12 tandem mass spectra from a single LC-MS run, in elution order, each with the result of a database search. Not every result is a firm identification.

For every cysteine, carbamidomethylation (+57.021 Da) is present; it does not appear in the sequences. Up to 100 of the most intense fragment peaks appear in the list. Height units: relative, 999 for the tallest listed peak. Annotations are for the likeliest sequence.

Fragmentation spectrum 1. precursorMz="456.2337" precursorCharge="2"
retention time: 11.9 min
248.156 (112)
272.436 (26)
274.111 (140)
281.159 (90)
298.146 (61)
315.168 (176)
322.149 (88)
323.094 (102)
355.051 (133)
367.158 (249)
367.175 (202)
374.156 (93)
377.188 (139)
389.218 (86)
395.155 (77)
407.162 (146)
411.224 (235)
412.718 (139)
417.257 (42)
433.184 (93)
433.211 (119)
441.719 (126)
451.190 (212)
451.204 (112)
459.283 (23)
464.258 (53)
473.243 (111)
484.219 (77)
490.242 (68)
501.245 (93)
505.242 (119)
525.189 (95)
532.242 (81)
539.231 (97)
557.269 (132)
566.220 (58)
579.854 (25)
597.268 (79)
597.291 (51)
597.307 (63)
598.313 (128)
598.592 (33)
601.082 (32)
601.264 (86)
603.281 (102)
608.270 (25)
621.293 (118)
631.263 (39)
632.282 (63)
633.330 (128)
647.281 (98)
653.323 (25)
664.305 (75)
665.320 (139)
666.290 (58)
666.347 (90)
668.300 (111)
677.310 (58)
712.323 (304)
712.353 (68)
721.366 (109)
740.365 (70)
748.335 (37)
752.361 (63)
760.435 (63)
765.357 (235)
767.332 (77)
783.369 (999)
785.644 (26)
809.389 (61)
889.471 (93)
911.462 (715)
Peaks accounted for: y2 +TK (248.16), y3 +Y (411.22), y4 +W (597.31), y5 +D (712.32), y6 +A (783.37), b3 +KAD (315.17), b4 +W (501.25), b5 +Y (664.31), b6 +T (765.36), b4-NH3 (484.22), b5-NH3 (647.28), b6-NH3 (748.34), precursor (911.46)
Sequences that fit: {"KADWYTK": 0.99}
Elemental formula: C43H62N10O12 | Matched intensity: 38% | Backbone bonds with an ion: 6 of 6 | Peptide ends: one end was not made by the enzyme

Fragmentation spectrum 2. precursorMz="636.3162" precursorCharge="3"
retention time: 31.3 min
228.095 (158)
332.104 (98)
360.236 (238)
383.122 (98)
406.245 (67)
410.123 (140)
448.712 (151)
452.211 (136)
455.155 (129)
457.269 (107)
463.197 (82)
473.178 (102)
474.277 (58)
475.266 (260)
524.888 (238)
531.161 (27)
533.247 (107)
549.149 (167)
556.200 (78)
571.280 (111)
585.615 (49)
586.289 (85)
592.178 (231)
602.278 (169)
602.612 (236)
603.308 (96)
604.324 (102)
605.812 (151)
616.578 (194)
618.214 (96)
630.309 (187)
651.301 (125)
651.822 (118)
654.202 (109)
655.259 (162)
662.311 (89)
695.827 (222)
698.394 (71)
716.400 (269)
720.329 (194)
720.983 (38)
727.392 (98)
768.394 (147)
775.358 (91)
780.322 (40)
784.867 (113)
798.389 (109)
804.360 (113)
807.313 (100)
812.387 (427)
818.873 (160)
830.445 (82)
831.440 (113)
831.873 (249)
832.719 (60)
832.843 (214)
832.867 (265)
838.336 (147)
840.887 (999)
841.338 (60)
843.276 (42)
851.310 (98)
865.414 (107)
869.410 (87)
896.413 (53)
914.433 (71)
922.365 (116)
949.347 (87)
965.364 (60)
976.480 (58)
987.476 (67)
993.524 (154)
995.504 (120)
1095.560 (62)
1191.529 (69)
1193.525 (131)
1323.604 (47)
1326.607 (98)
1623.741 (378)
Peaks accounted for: y3 +GRK (360.24), y4 +N (474.28), y6 +IE (716.40), y7 +N (830.45), y8 +Y (993.52), y11 +NDT (1323.60), y11 2+ (662.31), y14 +GQN[+0.9840] (1623.74), y14 2+ (812.39), y15 2+ +G (840.89), b9 (914.43), b11 +YN (1191.53), y5-NH3 (586.29), y6-H2O (698.39), y8-NH3 (976.48), y13-NH3 2+ (775.36), y15-H2O 2+ (831.87), b9-H2O (896.41), precursor-H2O 3+ (630.31)
Sequences that fit: {"LIGGQN[+0.9840]NDTYNIENGRK": 0.60, "LIGGQ[+0.9840]NNDTYNIENGRK": 0.25, "LIGGQNN[+0.9840]DTYNIENGRK": 0.10}

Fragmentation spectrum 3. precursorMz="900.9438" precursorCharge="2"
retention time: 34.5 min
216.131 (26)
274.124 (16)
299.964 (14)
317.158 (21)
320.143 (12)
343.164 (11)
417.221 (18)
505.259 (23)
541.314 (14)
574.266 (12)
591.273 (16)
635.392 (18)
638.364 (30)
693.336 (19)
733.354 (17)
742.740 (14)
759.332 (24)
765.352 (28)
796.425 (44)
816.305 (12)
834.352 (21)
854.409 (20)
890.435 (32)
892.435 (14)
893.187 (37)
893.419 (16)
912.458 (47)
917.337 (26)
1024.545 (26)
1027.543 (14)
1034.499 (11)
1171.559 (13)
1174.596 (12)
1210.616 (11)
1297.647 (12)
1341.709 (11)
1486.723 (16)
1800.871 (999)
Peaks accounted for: y5 (541.31), y6 +P (638.36), y8 +GT (796.43), y10 +IN[+0.9840] (1024.55), y12 +GE (1210.62), y13 +S (1297.65), b4 (417.22), b6 +SS (591.27), b9 +GEI (890.44), y2-H2O (216.13), b8-H2O (759.33), precursor-NH3 2+ (892.44)
Sequences that fit: {"SVMVSSGEIN[+0.9840]GTPVHASK": 0.90}
Elemental formula: C75H125N21O28S | Matched intensity: 15% | Backbone bonds with an ion: 8 of 17 | From protein: beta-glucosidase (SAMN05444388_101370, A0A1M5GE14) | Species: Flavobacterium johnsoniae

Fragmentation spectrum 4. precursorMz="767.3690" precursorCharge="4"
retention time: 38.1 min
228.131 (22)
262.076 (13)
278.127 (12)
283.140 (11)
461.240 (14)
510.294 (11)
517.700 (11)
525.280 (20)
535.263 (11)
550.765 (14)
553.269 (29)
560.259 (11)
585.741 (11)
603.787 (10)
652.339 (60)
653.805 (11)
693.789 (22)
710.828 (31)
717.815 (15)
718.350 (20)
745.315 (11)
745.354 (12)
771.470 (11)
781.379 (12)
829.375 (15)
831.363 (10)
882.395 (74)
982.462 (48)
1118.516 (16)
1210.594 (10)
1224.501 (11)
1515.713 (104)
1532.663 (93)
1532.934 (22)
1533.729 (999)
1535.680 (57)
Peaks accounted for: none made
Sequences that fit: unidentified

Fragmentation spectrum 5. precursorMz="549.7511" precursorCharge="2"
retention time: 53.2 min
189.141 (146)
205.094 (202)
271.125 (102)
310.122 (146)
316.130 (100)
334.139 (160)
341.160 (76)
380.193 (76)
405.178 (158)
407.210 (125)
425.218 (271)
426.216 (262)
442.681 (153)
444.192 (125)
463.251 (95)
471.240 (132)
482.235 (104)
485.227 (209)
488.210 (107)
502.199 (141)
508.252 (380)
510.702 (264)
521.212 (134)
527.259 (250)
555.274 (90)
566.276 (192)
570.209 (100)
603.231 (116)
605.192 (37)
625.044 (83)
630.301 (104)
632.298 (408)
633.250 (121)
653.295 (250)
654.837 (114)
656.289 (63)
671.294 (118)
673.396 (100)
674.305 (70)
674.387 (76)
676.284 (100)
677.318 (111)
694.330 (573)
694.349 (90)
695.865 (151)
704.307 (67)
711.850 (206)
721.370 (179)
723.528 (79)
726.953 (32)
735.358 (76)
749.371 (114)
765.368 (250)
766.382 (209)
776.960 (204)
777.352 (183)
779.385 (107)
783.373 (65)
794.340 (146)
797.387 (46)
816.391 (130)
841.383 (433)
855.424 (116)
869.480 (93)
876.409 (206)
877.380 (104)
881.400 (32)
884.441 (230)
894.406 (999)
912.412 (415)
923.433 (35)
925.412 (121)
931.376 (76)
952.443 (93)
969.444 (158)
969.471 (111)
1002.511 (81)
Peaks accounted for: y3 +SYR (425.22), y4 +T[-18.0106] (508.25), y5 +W (694.33), y6 +A (765.37), y7 +E (894.41), b2 +GF (205.09), b3 +E (334.14), b4 +A (405.18), b6 +WT[-18.0106] (674.31), y3-H2O (407.21), y7-H2O (876.41), y7-NH3 (877.38), b3-H2O (316.13), b6-H2O (656.29), int(AWT[-18.0106]) (341.16)
Sequences that fit: {"GFEAWT[-18.0106]SYR": 0.70, "GFEAWTS[-18.0106]YR": 0.15}
From protein: Starch-binding associating with outer membrane (SAMN05444388_103394, A0A1M5LA70) | Species: Flavobacterium johnsoniae

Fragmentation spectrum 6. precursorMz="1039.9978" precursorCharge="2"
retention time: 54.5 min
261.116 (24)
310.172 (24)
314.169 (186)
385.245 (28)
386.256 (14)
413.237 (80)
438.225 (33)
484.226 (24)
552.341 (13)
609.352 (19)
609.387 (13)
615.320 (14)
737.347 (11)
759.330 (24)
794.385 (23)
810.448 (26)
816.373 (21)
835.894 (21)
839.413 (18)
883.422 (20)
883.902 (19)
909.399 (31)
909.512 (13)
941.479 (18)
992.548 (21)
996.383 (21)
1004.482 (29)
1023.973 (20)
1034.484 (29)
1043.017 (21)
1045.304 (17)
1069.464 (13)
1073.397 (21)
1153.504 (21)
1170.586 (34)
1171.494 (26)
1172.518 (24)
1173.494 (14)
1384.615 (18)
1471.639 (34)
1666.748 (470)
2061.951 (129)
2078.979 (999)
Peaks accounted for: y7 (737.35), y8 +G (794.39), y9 +N[+0.9840] (909.40), y16 (1666.75), y17 2+ +V (883.42), y19 2+ +EI (1004.48), b3 +AEI (314.17), b4 +V (413.24), b6 +PV (609.35), b8 +SN (810.45), b9 +V (909.51), b11 +TC (1170.59), b10-H2O (992.55), a4 (385.25), precursor (2078.98)
Sequences that fit: {"AEIVPVSNVTCN[+0.9840]GANNGSFK": 0.85}
Elemental formula: C87H139N25O32S | Matched intensity: 74% | Backbone bonds with an ion: 9 of 19 | From protein: SprB (sprB, A1E5U5) | Species: Flavobacterium johnsoniae

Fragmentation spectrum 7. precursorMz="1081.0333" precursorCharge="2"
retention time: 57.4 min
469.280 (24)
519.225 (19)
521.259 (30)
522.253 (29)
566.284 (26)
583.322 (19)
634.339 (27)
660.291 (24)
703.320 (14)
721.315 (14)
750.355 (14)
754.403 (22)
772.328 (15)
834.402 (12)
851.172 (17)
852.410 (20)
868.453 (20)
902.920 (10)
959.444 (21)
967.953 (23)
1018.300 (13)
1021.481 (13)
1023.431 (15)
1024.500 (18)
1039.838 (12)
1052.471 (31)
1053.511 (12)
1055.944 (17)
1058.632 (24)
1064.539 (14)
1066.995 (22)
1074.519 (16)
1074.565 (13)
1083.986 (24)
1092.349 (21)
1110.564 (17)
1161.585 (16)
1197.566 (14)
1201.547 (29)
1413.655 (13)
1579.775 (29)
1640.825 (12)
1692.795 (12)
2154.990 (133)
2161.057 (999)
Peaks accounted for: y5 (521.26), y6 +L (634.34), y16 (1692.80), y18 2+ +NQ (967.95), y19 2+ +I (1024.50), b4 (469.28), b5 +N (583.32), b8 +N[+0.9840]GI (868.45), b15 (1640.83), y18-NH3 2+ (959.44), precursor (2161.06)
Sequences that fit: {"LINQNN[+0.9840]GIEISSQDLSTGEK": 0.75}

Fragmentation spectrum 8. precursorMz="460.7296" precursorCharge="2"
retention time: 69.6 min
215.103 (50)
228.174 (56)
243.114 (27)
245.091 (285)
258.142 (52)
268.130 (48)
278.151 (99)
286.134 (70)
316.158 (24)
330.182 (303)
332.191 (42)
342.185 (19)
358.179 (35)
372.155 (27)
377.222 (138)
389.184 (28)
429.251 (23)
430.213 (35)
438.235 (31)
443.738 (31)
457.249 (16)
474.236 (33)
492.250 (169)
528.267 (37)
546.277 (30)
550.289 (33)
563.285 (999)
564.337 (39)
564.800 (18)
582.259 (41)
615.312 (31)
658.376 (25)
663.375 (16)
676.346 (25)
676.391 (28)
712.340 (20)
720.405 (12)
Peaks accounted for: y2 +MK (278.15), y3 +V (377.22), y4 +D (492.25), y5 +A (563.29), b2 +D[-18.0106]F (245.09), b3 +L (358.18), y4-H2O (474.24), a3 (330.18), int(DV) (215.10)
Sequences that fit: {"D[-18.0106]FLADVMK": 0.90}
Elemental formula: C42H65N9O12S | Matched intensity: 71% | Backbone bonds with an ion: 5 of 7 | From protein: Porin (SAMN05444388_101124, A0A1M5FVJ1) | Species: Flavobacterium johnsoniae

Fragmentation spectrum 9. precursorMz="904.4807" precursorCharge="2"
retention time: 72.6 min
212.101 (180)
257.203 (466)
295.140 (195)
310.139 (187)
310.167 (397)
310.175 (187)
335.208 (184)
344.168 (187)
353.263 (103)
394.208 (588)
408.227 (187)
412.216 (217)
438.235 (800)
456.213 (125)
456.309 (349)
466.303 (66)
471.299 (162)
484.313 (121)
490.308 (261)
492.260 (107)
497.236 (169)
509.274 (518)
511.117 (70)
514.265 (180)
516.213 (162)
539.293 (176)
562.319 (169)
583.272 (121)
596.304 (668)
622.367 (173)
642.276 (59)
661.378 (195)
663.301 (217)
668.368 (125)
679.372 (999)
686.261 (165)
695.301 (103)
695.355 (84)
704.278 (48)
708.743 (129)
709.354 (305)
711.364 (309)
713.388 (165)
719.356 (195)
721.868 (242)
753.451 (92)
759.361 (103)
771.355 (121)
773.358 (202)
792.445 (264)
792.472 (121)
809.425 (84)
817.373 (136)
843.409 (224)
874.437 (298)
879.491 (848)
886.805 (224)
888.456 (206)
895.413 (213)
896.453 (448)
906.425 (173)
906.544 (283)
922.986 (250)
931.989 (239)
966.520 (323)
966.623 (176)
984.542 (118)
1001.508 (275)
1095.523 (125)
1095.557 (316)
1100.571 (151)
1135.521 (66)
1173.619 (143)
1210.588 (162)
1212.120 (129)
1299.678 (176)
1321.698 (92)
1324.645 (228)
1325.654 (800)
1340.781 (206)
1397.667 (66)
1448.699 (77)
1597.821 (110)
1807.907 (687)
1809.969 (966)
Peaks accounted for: y2 +YK (310.18), y3 +Q (438.24), y4 +A (509.27), y5 +L (622.37), y6 +G (679.37), y7 +L (792.47), y8 +S (879.49), y9 +S (966.52), y10 +Q[+0.9840] (1095.56), y11 +D (1210.59), y12 +N (1324.65), y13 2+ +L (719.36), b5 (484.31), b7 +ND (713.39), b13 (1299.68), b5-H2O (466.30)
Sequences that fit: {"GISILNDQ[+0.9840]SSLGLAQYK": 0.99}
Elemental formula: C79H130N20O28 | Matched intensity: 26% | Backbone bonds with an ion: 12 of 16

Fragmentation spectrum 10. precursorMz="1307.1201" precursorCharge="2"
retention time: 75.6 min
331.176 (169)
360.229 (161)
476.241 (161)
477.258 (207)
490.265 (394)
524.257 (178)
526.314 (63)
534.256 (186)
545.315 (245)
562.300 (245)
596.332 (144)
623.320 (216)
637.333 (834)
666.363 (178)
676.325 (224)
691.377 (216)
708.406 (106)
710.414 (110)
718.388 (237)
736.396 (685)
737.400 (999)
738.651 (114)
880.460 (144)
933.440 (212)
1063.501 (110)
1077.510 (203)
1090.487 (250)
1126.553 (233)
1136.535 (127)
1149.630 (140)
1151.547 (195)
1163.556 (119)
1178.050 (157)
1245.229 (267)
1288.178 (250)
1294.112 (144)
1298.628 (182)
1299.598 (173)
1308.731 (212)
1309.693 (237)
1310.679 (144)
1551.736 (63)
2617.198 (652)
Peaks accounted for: y5 (562.30), y8 +QEN (933.44), y10 +VM (1163.56), b5 (490.27), b6 +F (637.33), b7 +V (736.40), b10 +PDD (1063.50), b7-H2O (718.39), a7 (708.41), b7 13C (737.40)
Sequences that fit: {"IFTGAFVPDDADTVVMQENVMANK as its M+1 isotope": 0.90}
Elemental formula: C114H178N28O38S2 | Matched intensity: 38% | Backbone bonds with an ion: 7 of 23 | From protein: Molybdopterin molybdenumtransferase (SAMN05444388_102173, A0A1M5IMS2) | Species: Flavobacterium johnsoniae

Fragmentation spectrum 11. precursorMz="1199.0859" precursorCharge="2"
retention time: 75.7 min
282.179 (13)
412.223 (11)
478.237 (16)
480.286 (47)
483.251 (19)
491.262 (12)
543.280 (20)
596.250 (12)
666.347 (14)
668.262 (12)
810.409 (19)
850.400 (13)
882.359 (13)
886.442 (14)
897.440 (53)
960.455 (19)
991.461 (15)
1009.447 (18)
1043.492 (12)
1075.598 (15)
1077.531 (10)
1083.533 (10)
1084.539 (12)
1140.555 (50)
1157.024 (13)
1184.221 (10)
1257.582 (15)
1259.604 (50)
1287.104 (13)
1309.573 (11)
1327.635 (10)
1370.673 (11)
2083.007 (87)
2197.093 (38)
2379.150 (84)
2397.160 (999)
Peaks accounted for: y4 (480.29), y5 +W (666.35), y7 +GS (810.41), y8 +S (897.44), y10 +SV (1083.53), y12 +SS (1257.58), y13 +I (1370.67), y20 (2083.01), b4 (412.22), b5 +A (483.25), b11 (1140.56), b10-H2O (1009.45), y10 13C (1084.54)
Sequences that fit: {"SNLPADDNSLISSSVSGSWVFSK": 0.90}
Elemental formula: C104H161N27O38 | Matched intensity: 20% | Backbone bonds with an ion: 10 of 22 | From protein: SusC-like TonB-dependent receptor (Fjoh_0403, A5FMY7) | Species: Flavobacterium johnsoniae | Peptide ends: one end was not made by the enzyme

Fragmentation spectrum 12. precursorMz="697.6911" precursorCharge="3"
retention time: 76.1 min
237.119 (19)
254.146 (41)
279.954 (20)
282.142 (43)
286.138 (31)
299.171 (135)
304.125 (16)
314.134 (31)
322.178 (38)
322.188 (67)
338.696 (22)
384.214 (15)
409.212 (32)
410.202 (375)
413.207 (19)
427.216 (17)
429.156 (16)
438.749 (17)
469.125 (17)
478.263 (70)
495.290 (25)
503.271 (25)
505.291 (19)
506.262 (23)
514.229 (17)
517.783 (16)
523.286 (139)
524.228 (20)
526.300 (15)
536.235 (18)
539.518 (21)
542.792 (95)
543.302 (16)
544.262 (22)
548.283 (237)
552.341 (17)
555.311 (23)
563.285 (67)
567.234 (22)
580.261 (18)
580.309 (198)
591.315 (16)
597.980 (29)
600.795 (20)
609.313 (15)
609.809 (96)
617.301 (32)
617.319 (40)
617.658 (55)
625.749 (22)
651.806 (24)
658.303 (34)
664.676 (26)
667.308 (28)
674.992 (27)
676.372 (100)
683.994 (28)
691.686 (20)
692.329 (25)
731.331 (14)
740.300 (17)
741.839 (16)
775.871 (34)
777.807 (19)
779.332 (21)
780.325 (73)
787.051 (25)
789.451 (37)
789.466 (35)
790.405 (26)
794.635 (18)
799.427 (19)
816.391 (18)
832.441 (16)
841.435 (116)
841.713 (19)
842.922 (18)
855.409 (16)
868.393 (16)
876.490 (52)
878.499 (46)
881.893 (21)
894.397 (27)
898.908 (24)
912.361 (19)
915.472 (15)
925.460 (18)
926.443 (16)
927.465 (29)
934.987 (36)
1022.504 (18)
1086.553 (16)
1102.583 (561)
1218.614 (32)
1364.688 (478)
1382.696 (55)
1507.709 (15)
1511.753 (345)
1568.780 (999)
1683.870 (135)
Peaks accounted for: y2 +FR (322.19), y4 +PE (548.28), y5 +K (676.37), y5 2+ (338.70), y6 +I (789.47), y7 +S (876.49), y7 2+ (438.75), y8 2+ +E (503.27), y9 +P (1102.58), y10 2+ +D (609.31), y11 +F (1364.69), y12 +F (1511.75), y13 +G (1568.78), y14 2+ +L (841.44), b3 +[-18.0106]-EIG (282.14), b4 +Q (410.20), b5 +L (523.29), b6 +G (580.31), y9-H2O 2+ (542.79), y10-NH3 2+ (600.80), y13-H2O 2+ (775.87), y14-H2O 2+ (832.44), y16-NH3 2+ (925.46), b5-NH3 (506.26), b6-NH3 (563.29), a3 (254.15), a5 (495.29), precursor-H2O 3+ (691.69), int(IGQ) (299.17), int(PES) (314.13), int(PESI) (427.22), int(PESIK) (555.31)
Sequences that fit: {"[-18.0106]-EIGQLGFFDPESIKPEFR": 0.75}

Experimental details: organism=Flavobacterium johnsoniae. The sample: medium: CYE medium. Protease: trypsin. Acquisition was done on timsTOF Pro.